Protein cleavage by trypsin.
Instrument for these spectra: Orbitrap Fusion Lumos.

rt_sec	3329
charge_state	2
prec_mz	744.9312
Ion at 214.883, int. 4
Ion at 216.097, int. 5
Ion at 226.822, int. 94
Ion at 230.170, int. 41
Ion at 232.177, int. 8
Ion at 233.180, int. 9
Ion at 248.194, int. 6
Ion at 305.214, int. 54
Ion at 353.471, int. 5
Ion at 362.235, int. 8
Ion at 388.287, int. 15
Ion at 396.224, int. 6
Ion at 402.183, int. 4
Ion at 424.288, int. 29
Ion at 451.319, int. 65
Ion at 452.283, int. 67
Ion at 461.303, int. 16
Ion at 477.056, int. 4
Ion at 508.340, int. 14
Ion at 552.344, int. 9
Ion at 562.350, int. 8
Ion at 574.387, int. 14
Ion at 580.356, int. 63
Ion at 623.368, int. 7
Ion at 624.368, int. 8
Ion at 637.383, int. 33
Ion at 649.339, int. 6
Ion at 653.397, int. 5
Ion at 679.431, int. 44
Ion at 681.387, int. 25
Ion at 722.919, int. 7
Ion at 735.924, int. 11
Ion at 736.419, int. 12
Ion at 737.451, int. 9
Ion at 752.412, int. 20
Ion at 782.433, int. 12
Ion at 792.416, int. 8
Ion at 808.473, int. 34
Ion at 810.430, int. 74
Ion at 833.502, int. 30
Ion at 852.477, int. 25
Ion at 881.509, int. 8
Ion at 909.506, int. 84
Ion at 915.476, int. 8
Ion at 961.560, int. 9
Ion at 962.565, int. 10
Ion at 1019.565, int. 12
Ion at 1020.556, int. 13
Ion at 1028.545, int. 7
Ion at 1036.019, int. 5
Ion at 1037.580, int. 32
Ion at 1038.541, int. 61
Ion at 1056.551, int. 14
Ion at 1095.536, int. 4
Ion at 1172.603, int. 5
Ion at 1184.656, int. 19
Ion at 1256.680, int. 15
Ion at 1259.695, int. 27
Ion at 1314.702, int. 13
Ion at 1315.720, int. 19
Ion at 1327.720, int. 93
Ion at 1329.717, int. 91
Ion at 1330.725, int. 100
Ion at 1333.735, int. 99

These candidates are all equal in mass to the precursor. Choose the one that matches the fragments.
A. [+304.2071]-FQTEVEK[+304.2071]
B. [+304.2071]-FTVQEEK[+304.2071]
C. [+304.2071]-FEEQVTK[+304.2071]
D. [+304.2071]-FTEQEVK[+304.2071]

Answer: A

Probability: 98%
Annotated peaks:
451.319 y_1
580.356 y_2
679.431 y_3
808.473 y_4
1037.580 y_6
452.283 b_1
681.387 b_3
810.430 b_4
909.506 b_5
1038.541 b_6
562.350 y_2-H2O
396.224 y_4-NH3^2
1019.565 y_6-H2O
1020.556 y_6-NH3
792.416 b_4-H2O
424.288 a_1
552.344 a_2
653.397 a_3
782.433 a_4
881.509 a_5
735.924 precursor-H2O^2
736.419 precursor-NH3^2
305.214 whole tag